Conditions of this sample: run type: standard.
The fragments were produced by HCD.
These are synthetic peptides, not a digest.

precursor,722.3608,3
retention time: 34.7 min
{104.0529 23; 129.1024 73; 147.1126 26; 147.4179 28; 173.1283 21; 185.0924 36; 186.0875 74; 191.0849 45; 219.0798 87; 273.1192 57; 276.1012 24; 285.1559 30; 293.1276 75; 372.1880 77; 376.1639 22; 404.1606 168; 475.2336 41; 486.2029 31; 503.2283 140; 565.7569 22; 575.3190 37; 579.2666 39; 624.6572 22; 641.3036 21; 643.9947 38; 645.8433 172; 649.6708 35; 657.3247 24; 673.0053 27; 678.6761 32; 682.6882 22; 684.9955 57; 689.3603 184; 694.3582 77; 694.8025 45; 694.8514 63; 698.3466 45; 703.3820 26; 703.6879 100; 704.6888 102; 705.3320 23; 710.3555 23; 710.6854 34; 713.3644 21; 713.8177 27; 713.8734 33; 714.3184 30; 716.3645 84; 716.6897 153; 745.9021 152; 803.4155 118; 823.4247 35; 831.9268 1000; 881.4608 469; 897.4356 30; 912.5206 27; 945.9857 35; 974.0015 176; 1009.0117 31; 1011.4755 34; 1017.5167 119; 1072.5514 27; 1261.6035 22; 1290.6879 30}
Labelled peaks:
104.0529,imm M
185.0924,int SP
186.0875,int GQ
191.0849,a2+
219.0798,b2+
273.1192,int SGQ
276.1012,b3+
285.1559,int GQV
372.1880,int SGQV
376.1639,a4+
404.1606,b4+
475.2336,a5+
486.2029,b5-NH3+
503.2283,b5+
645.8433,y11++
649.6708,y18+++
657.3247,int PSQEKS
678.6761,y19+++
689.3603,y12++
703.3820,y6-H2O+
716.6897,p-NH3+++
745.9021,y13++
803.4155,y14++
831.9268,y15++
881.4608,y16++
974.0015,y18++
1009.0117,y19-NH3++
1017.5167,y19++
1290.6879,y11+
Candidate: MSGQVGDLSPSQEKSLAQFR
Conf.: strong, 90%
Modifications: none; Molecular formula: C91H149N27O32S; Calculated mass: 2164.0583 Da; Mass error: +1.1 ppm; Order not shown by the fragments: P10-R20